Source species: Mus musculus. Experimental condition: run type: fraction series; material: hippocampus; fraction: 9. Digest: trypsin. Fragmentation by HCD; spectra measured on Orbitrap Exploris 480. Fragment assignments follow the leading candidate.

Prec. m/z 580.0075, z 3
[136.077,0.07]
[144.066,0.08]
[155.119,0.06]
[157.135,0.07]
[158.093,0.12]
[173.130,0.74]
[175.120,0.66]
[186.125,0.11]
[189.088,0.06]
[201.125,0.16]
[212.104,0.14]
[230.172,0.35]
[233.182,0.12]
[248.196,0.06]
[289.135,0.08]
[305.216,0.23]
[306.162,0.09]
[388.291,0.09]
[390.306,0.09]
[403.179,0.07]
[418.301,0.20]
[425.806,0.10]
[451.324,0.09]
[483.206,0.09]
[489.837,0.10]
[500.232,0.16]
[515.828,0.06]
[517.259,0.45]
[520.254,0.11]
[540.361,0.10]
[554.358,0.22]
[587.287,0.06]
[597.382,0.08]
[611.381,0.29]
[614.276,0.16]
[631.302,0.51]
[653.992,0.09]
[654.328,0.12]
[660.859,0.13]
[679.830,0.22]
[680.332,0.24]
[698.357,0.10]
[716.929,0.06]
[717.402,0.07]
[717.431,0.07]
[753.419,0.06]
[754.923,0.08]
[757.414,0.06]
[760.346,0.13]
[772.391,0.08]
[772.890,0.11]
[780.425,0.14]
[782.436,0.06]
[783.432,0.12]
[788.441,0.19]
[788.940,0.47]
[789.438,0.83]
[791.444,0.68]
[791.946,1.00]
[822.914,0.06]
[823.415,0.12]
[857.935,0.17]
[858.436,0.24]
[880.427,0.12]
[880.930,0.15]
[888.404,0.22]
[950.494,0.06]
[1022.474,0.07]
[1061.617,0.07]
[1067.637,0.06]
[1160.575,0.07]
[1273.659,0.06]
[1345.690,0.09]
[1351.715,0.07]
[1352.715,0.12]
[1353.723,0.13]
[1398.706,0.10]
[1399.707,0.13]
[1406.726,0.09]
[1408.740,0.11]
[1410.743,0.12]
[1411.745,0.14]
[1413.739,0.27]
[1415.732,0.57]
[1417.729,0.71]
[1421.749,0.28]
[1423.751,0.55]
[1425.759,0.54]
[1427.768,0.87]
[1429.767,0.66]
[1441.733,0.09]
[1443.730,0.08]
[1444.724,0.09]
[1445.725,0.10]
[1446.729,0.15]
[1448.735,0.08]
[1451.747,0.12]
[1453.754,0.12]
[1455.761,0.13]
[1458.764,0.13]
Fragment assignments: 158.093 is y1-17; 175.120 is y1; 289.135 is y2-17; 305.216 is intact tag; 306.162 is y2; 390.306 is a1; 403.179 is y3-17; 418.301 is b1; 425.806 is b2(2+); 489.837 is b3(2+); 500.232 is y4-17; 517.259 is y4; 554.358 is b4(2+); 611.381 is b5(2+); 614.276 is y5-17; 631.302 is y5; 660.859 is y8(2+); 716.929 is b7(2+); 717.431 is b7(2+) iso1; 760.346 is y6; 888.404 is y7
Best candidate: (+304.21)-LK(+304.21)QENPNMR, very high
Molecular formula: C62[13C]14H130N18[15N]4O21S
Mass error: +8.9 ppm
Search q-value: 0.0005
Taxon: Mus musculus
Order not fixed by the main ion series: P6-N7